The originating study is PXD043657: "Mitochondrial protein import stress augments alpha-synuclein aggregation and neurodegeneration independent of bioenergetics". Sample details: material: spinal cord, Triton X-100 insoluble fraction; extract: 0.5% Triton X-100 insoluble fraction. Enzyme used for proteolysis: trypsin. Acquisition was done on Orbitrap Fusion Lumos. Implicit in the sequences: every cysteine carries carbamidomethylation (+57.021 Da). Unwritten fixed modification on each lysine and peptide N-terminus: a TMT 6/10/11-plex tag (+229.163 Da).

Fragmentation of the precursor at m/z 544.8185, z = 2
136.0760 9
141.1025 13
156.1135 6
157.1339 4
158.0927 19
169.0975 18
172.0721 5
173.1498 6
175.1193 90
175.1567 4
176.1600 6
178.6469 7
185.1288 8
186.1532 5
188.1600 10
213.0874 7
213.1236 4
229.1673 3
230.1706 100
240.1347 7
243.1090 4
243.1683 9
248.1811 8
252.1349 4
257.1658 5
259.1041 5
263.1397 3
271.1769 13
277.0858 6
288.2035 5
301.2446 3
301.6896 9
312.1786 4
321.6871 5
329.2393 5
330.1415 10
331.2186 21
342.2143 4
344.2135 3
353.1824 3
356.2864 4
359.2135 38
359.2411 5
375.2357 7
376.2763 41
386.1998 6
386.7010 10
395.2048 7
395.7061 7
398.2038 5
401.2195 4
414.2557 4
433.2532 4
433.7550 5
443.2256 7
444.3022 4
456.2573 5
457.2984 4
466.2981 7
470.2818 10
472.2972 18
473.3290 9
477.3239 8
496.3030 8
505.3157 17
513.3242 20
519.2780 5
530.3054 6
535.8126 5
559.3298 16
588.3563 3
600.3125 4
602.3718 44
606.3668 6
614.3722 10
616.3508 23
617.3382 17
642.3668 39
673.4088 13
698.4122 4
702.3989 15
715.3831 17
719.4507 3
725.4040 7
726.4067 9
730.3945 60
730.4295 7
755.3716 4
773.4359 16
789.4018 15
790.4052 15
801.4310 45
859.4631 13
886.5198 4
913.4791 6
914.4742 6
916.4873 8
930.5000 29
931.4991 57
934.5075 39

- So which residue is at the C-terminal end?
  R = arginine.

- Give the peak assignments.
  158.0927 (y1-NH3), 175.1193 (y1), 230.1706 (cleaved tag), 243.1090 (internal GNA), 259.1041 (internal SGN), 271.1769 (y2-NH3), 288.2035 (y2), 330.1415 (internal SGNA), 331.2186 (a1), 342.2143 (y3-NH3), 359.2135 (b1), 359.2411 (y3), 444.3022 (a2), 456.2573 (y4-NH3), 472.2972 (b2), 530.3054 (y5), 535.8126 (parent-H2O++), 559.3298 (b3), 588.3563 (a4), 600.3125 (y6-NH3), 616.3508 (b4), 617.3382 (y6), 702.3989 (a5), 730.3945 (b5), 773.4359 (a6), 801.4310 (b6)

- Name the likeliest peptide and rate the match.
  EISGNALR
Probability correct: 99%